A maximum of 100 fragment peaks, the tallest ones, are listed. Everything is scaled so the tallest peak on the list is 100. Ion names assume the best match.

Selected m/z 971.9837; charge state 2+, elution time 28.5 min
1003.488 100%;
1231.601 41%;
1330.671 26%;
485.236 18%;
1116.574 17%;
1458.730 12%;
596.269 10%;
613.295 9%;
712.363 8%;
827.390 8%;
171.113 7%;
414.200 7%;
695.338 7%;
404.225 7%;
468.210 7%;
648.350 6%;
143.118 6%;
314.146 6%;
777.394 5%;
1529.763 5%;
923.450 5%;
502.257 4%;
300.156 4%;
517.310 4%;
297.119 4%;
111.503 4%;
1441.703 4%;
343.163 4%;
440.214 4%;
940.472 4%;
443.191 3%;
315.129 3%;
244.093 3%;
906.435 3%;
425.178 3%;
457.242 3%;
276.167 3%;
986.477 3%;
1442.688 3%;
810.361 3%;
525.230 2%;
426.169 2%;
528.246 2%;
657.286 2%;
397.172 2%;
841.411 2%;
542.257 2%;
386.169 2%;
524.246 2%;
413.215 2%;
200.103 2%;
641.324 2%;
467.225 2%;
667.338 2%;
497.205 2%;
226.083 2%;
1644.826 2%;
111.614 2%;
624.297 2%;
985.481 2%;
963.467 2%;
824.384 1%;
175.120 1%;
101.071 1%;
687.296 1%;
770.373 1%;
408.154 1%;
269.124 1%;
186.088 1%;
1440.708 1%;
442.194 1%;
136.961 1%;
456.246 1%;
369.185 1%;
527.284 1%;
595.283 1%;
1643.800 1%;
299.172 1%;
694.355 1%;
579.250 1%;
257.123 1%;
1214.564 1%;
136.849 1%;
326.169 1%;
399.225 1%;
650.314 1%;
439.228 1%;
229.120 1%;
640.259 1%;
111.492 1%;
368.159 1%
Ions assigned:
  175.120 y1+ +R
  276.167 y2+ +T
  404.225 y3+ +Q
  517.310 y4+ +I
  648.350 y5+ +M
  777.394 y6+ +E
  906.435 y7+ +E
  1003.488 y8+ +P
  1116.574 y9+ +I
  1231.601 y10+ +D
  1330.671 y11+ +V
  1458.730 y12+ +Q
  1529.763 y13+ +A
  1643.800 y14+ +N
  171.113 b2+ +AV
  300.156 b3+ +E
  414.200 b4+ +N
  485.236 b5+ +A
  613.295 b6+ +Q
  712.363 b7+ +V
  827.390 b8+ +D
  940.472 b9+ +I
  985.481 y8-H2O+
  1214.564 y10-NH3+
  1440.708 y12-H2O+
  1441.703 y12-NH3+
  397.172 b4-NH3+
  467.225 b5-H2O+
  468.210 b5-NH3+
  595.283 b6-H2O+
  596.269 b6-NH3+
  694.355 b7-H2O+
  695.338 b7-NH3+
  810.361 b8-NH3+
  923.450 b9-NH3+
  143.118 a2+
  457.242 a5+
  963.467 parent-NH3++
  186.088 int. NA
  200.103 int. AQ
  226.083 int. EN-H2O
  229.120 int. VE
  244.093 int. EN
  297.119 int. ENA-H2O
  299.172 int. AQV
  314.146 int. NAQ
  315.129 int. ENA
  326.169 int. DIP
  343.163 int. VEN
  413.215 int. NAQV
  443.191 int. ENAQ
  456.246 int. QVDI
  101.071 immonium Q
Peptide call: AVENAQVDIPEEMIQTR
P(correct): 0.99
Formula: C81H135N23O30S | Calculated mass: 1941.9466 Da | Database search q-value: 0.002 | Source protein: Trigger factor (tig, A0A1M6IYP4) | Residues: 295-311 | Residues whose order the peaks leave open: A1-V2

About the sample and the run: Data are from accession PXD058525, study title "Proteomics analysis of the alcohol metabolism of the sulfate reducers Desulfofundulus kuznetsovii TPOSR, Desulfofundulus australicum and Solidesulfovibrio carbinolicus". Sample details: organism: Desulfofundulus kuznetsovii; strain: TPOSR; material: cells; genotype: wild type; treatment: electron donor: lactate (control); dose: 20 mM; time: mid-exponential phase; setting: 55 °C. Enzymatic digestion was performed using trypsin. The instrument was Orbitrap Exploris 480, and the fragmentation method was HCD.